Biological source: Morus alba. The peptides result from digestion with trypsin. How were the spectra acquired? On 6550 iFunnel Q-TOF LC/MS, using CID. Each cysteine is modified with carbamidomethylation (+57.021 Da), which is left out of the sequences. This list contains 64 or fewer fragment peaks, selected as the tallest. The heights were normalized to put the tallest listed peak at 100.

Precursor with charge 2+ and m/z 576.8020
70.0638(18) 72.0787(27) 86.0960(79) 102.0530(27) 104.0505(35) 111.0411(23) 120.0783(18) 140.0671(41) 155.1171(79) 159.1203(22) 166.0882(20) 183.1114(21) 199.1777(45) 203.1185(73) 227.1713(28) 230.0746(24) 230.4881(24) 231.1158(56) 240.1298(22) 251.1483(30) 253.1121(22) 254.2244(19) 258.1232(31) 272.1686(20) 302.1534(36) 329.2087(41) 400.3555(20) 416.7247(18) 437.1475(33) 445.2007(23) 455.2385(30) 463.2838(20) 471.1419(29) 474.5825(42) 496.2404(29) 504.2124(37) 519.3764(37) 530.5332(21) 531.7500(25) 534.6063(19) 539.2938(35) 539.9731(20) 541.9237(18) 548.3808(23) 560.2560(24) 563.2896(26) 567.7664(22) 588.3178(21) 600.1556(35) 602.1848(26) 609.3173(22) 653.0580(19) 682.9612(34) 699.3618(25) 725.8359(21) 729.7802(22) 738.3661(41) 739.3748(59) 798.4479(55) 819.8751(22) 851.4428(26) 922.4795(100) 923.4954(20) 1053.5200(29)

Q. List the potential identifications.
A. {"VMAIELGEYK": "secure, 99%"}

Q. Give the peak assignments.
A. y4 = 496.2404 | y5 = 609.3173 | y6 = 738.3661 | y7 = 851.4428 | y8 = 922.4795 | y9 = 1053.5200 | b2 = 231.1158 | b3 = 302.1534 | a2 = 203.1185 | immonium V = 72.0787 | immonium L/I = 86.0960 | immonium E = 102.0530 | immonium M = 104.0505

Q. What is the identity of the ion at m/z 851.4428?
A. The ion at m/z 851.4428 is y7, corresponding to the last 7 residues (IELGEYK), charge 1+.

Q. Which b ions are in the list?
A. b2 and b3.

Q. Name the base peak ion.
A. The annotation at m/z 922.4795 is y8, which stands for the last 8 residues (AIELGEYK), charge 1+.

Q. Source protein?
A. 3-oxoacyl-[acyl-carrier-protein] reductase FabG (L484_014679, W9SM73, Morus notabilis), residues 207 to 216.